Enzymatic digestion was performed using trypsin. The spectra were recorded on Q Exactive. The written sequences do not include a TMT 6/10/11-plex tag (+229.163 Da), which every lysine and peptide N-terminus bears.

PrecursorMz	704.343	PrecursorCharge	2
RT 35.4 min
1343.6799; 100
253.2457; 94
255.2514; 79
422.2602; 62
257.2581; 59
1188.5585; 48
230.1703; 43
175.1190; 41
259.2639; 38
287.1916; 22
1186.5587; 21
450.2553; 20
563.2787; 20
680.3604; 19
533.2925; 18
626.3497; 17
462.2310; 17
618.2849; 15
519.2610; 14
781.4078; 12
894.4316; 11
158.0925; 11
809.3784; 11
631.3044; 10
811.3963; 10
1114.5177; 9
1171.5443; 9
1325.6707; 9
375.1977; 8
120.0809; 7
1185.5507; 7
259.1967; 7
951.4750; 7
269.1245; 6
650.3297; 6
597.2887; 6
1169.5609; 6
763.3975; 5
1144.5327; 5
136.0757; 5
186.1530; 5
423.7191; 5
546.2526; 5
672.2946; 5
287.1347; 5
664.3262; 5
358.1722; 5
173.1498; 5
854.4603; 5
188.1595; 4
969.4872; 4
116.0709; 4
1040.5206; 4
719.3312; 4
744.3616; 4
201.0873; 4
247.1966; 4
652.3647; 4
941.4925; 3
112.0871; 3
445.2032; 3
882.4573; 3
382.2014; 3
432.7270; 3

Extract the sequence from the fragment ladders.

The neutral mass calculated from the precursor m/z 704.343 and charge 2+ is 1406.671 Da.

y ladder (C-terminus first), start = water + proton (19.018):
y1 175.1190: +156.1012 = R
y3 375.1977: +200.0787 = perhaps A + E, or C + P (order unknown)
y4 462.2310: +87.0333 = S
y5 563.2787: +101.0477 = T
y6 664.3262: +101.0475 = T
y7 811.3963: +147.0701 = F
From the final y ion to the whole peptide (MH+): 596.28 = a gap that this step does not resolve

b fragments, read from the N-terminus, starting with one proton (1.007):
b1 287.1916: +286.1843 = G with the terminal +229.16
b2 450.2553: +163.0637 = Y
b3 597.2887: +147.0334 = M(+15.99)
b4 744.3616: +147.0729 = F

These singly charged ions give only part of the sequence: GYM(ox)FTTS<200.0787>R.

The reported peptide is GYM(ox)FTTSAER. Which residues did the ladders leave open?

The gap of 200.0787 is AE, calculated 200.080.
Its calculated mass is 1406.670 Da, and the precursor gives 1406.671.

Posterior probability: 99%
Peak assignments: 175.12: y1, 375.20: y3, 462.23: y4, 563.28: y5, 664.33: y6, 811.40: y7, 287.19: b1, 450.26: b2, 597.29: b3, 744.36: b4, 158.09: y1-NH3, 287.13: y2-NH3, 358.17: y3-NH3, 445.20: y4-NH3, 546.25: y5-NH3, 894.43: y8-CH4SO, 533.29: b3-CH4SO, 680.36: b4-CH4SO, 781.41: b5-CH4SO, 882.46: b6-CH4SO, 969.49: b7-CH4SO, 1040.52: b8-CH4SO, 1169.56: b9-CH4SO, 259.20: a1, 422.26: a2, 112.09: imm(R-NH3), 120.08: imm(F), 136.08: imm(Y), 230.17: tag ion